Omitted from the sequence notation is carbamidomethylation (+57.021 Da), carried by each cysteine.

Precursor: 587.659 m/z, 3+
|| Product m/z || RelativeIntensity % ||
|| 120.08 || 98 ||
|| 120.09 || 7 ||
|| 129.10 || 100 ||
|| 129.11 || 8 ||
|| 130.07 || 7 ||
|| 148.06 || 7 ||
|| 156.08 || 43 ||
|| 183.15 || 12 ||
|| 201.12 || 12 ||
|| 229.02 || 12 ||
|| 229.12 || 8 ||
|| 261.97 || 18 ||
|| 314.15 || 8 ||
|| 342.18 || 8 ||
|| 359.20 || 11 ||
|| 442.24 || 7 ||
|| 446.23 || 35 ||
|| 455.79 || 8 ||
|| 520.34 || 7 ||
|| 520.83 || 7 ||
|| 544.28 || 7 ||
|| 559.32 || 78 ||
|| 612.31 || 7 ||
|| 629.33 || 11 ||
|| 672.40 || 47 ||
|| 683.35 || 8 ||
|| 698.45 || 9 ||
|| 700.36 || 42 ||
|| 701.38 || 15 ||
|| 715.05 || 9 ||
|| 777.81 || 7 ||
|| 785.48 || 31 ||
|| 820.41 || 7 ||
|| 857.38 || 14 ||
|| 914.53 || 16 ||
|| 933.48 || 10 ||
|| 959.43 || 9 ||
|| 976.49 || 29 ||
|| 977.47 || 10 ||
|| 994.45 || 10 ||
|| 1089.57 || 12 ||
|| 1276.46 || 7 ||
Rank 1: KR(cit)ASGQAFELILSPRS - about even, 50%; KRASGQ(deam)AFELILSPRS - about even, 45%
Organism: Homo sapiens
Observed mass: 1759.955 Da
Peak labels (first sequence): imm(F) at 120.08, imm(R) at 129.11, internal LS at 201.12, y3-NH3 at 342.18, y3 at 359.20, y4 at 446.23, y5 at 559.32, b6-NH3 at 612.31, b6 at 629.33, y6 at 672.40, b7-NH3 at 683.35, b7 at 700.36, y7 at 785.48, y8 at 914.53, b9 at 976.49, b10 at 1089.57

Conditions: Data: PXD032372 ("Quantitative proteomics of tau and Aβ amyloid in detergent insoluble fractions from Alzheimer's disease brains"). In terms of species, the sample is from Homo sapiens. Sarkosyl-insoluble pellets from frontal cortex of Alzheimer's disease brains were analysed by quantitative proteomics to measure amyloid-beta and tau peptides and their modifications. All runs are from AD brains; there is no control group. Conditions of this sample: material: frontal cortex; clinical group: Alzheimer's disease. Proteins were digested with Lys-N. The instrument in this experiment was Orbitrap Eclipse; ions were fragmented by HCD.